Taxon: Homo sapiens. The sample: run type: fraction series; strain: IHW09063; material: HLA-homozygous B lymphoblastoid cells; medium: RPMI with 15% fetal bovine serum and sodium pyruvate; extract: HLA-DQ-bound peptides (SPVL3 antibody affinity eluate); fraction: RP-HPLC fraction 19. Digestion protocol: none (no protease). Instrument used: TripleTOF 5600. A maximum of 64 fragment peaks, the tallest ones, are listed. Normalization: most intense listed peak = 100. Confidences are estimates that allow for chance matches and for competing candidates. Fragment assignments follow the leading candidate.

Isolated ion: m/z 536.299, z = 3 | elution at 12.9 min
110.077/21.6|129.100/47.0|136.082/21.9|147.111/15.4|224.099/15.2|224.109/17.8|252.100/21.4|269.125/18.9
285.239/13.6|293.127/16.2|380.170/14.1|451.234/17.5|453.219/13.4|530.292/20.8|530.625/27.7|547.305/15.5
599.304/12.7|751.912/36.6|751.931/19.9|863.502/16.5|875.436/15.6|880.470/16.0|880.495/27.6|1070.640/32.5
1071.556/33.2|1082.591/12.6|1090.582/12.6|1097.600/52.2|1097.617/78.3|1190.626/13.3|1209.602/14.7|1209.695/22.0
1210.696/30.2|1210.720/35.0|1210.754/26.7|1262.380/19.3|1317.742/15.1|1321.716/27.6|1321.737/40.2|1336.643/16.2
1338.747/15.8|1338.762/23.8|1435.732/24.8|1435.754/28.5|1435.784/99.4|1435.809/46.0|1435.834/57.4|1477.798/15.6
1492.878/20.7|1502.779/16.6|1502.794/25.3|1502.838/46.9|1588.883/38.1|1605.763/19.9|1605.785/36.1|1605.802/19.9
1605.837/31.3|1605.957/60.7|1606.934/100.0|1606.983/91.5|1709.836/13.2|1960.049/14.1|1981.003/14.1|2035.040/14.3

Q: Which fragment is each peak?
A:
mz,ion
147.111,y1 +K
863.502,y7
1097.617,y9 +AY
1210.696,y10 +I
1338.747,y11 +Q
1435.809,y12 +P
1492.878,y13 +G
269.125,b3 +NGP
129.100,y1-H2O
1321.716,y11-NH3
252.100,b3-NH3
380.170,b4-NH3
530.292,precursor-H2O^3+
530.625,precursor-NH3^3+

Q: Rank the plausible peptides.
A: NGPQIAYVRDFKAK
Assignment confidence: 0.99

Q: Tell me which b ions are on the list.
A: b3.

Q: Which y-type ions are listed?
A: y1, y7, y9, y10, y11, y12 and y13.